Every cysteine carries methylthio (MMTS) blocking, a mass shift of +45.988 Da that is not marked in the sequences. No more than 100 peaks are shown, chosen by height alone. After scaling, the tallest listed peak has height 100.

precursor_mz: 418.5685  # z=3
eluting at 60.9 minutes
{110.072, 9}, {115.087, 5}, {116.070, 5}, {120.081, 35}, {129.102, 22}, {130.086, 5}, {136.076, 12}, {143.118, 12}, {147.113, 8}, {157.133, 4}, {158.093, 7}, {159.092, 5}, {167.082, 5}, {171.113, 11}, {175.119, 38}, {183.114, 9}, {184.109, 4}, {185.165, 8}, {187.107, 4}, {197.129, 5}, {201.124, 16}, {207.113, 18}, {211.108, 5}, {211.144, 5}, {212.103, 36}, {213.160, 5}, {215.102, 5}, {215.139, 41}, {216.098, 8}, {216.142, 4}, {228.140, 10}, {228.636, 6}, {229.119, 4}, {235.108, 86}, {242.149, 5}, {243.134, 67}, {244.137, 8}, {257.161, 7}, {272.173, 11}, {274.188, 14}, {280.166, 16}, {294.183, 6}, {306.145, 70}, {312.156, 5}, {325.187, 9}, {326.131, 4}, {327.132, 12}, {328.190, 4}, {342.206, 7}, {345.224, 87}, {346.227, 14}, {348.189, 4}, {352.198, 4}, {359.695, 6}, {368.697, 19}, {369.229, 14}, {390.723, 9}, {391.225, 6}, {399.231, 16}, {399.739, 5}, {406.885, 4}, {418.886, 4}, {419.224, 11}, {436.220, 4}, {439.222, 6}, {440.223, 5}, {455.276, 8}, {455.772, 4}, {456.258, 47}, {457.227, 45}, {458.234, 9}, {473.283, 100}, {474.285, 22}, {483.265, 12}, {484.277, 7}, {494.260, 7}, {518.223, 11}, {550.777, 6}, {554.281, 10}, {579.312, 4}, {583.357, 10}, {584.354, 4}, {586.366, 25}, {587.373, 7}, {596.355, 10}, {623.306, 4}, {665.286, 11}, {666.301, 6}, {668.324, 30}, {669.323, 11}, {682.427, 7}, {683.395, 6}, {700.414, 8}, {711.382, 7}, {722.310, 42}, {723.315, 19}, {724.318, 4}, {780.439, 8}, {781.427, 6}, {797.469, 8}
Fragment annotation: 143.12 is internal-AV-CO | 158.09 is y1-NH3 | 171.11 is internal-AV | 175.12 is y1 | 184.11 is internal-PN-CO | 187.11 is internal-VD-CO | 201.12 is internal-EV-CO | 211.11 is internal-EV-H2O | 212.10 is internal-PN | 215.10 is internal-VD | 215.14 is a2 | 216.14 is a2 13C | 229.12 is internal-EV | 242.15 is internal-IQ | 243.13 is b2 | 244.14 is b2 13C | 257.16 is y2-NH3 | 274.19 is y2 | 312.16 is internal-VDP | 325.19 is internal-PNI | 327.13 is internal-DPN | 342.21 is b3 | 345.22 is y3 | 346.23 is y3 13C | 390.72 is y7-NH3^2+ | 391.23 is y7-NH3^2+ 13C | 399.23 is y7^2+ | 439.22 is b4-H2O | 456.26 is y4-NH3 | 457.23 is b4 | 458.23 is b4 13C | 473.28 is y4 | 474.29 is y4 13C | 554.28 is b5 | 586.37 is y5 | 587.37 is y5 13C | 668.32 is b6 | 669.32 is b6 13C | 700.41 is y6 | 780.44 is y7-NH3 | 797.47 is y7
Rank 1: LEVDPNIQAVR
Probability: 0.99
Formula: C54H92N16O18
Calculated monoisotopic mass: 1252.6776 Da
Error: +4.9 ppm
Cleavages seen: 9 of 10
Neutral mass: 1252.684 Da
Order taken from the database: L1-E2

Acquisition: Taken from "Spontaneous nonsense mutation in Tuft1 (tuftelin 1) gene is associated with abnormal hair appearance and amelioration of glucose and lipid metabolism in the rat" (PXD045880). The biological source of the sample is Rattus norvegicus. Recorded for this sample: strain: BXH6 recombinant inbred; material: liver; genotype: Tuft1 nonsense mutant. Proteins were subjected to digestion with trypsin. Fragmentation by HCD; spectra measured on Orbitrap Exploris 480.